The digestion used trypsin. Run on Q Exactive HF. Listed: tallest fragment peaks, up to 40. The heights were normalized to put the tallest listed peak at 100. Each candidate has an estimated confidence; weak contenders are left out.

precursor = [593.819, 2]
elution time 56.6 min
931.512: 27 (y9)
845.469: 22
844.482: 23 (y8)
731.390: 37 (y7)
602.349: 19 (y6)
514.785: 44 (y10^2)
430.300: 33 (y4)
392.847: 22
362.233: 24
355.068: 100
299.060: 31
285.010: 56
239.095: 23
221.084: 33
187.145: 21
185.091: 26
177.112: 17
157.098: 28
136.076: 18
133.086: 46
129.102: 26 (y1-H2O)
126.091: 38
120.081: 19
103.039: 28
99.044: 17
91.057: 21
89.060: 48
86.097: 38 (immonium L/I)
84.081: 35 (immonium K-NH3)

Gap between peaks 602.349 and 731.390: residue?
The residue mass of glutamate (E) is 129.043, which matches the gap of 129.041.

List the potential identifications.
TGPSLEGDLGLK
Estimated confidence: 0.99